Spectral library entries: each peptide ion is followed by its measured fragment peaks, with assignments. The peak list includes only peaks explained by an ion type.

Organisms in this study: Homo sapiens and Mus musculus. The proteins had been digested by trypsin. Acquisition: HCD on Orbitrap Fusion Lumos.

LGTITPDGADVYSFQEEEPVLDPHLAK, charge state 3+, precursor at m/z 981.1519
[
1901.922;3.8 y16
1739.867;9.9 y15 isotope
1738.862;7.9 y15
1651.836;3.2 y14
1505.765;6.4 y13 isotope
1504.760;5.3 y13
1488.740;5.5 y13-NH3 isotope
1487.740;4.2 y13-NH3
1377.708;13.9 y12 isotope
1376.704;12.0 y12
1359.690;3.3 y12-NH3
1273.613;6.5 b13-H2O isotope
1272.611;5.0 b13-H2O
1248.667;12.0 y11 isotope
1247.661;10.0 y11
1228.585;5.2 y22^2+
1220.081;2.9 y22-NH3^2+
1118.620;11.6 y10
1100.609;5.6 y10-H2O
1040.525;5.8 b11
1022.515;4.2 b11-H2O
989.577;61.1 y9
941.455;3.3 b10
923.440;3.8 b10-H2O
892.527;3.4 y8
793.456;12.6 y7
680.372;14.9 y6
565.345;100.0 y5
555.241;9.7 internal PDGADV
495.292;8.9 y9^2+
486.292;8.0 b5
468.283;15.0 b5-H2O
463.230;2.9 internal LDPH
458.298;3.7 a5
456.172;18.9 internal PDGAD
425.240;6.8 internal PVLD
419.240;7.0 internal PHLA
385.244;3.3 b4
373.208;8.8 internal GTIT
367.234;6.2 b4-H2O
357.249;7.0 a4
348.203;6.2 internal PHL
341.145;4.0 internal PDGA
331.234;6.6 y3
328.186;3.6 internal VLD
310.212;2.9 internal PVL
276.134;5.1 internal FQ
272.160;21.3 b3
270.108;2.9 internal PDG
259.092;5.1 internal EE
258.108;6.3 internal QE
254.150;17.5 b3-H2O
244.165;2.9 a3
241.082;7.4 internal EE-H2O
235.119;13.2 internal PH
218.149;4.2 y2
215.139;10.0 internal TI
213.087;3.4 internal PD
197.128;9.0 internal PV
187.144;8.3 internal TI-CO
171.112;5.3 b2
169.133;9.1 internal PV-CO
147.112;2.9 y1
]
Confidence: 99%